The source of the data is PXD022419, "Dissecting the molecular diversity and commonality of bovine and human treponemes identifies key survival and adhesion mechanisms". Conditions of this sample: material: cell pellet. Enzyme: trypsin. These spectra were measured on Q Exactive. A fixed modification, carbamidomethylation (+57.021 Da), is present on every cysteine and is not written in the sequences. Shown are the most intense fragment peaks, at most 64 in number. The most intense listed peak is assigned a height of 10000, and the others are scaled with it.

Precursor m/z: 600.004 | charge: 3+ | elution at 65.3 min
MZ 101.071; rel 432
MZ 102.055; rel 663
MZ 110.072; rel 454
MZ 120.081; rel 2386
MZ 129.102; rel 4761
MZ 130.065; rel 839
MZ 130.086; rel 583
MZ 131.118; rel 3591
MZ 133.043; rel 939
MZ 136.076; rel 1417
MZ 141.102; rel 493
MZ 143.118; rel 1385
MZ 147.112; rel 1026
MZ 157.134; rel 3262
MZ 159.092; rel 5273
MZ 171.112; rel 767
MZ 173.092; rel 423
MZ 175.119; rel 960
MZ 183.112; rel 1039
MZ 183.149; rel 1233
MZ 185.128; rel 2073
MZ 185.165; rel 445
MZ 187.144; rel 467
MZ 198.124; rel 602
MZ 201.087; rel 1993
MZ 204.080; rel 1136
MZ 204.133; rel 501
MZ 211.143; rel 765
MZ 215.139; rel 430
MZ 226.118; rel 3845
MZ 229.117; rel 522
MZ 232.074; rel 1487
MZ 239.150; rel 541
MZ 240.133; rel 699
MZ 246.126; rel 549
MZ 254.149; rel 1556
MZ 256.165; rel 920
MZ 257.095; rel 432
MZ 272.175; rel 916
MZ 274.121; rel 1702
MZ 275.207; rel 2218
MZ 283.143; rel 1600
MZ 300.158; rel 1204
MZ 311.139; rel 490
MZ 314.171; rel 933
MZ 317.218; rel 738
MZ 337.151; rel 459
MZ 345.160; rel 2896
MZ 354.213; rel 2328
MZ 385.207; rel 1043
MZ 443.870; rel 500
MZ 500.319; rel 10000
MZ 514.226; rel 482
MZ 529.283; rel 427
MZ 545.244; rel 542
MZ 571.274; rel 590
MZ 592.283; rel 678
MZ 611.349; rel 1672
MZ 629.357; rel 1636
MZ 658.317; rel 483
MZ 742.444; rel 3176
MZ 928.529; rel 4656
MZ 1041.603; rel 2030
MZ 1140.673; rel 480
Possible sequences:
* LCALAEVLWLEPQKK, probability 99%
PTMs: only the fixed ones
Chemical formula: C83H136N20O22S
Explained intensity: 70%
Cleavages seen: 11 of 14
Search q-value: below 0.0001
Protein: beta-N-acetylhexosaminidase (FUT82_07365, A0A0B7GSA8)
Residues: 477-491
Peaks accounted for: y(1) (147.112) | y(2) (275.207) | y(4) (500.319) | y(5) (629.357) | y(6) (742.444) | y(7) (928.529) | y(8) (1041.603) | y(9) (1140.673) | b(2) (274.121) | b(3) (345.160) | b(5) (529.283) | b(6) (658.317) | y(1)-H2O (129.102) | y(1)-NH3 (130.086) | y(5)-H2O (611.349) | a(2) (246.126) | int(AL-CO) (157.134) | int(AE-CO) (173.092) | int(AL) (185.128) | int(PQ-CO) (198.124) | int(AE) (201.087) | int(CA-CO) (204.080) | int(PQ) (226.118) | int(EV) (229.117) | int(CA) (232.074) | int(ALA) (256.165) | int(LAE) (314.171) | int(PQK) (354.213) | int(ALAE) (385.207) | immonium Q (101.071) | immonium E (102.055) | immonium C(cam) (133.043) | immonium W (159.092)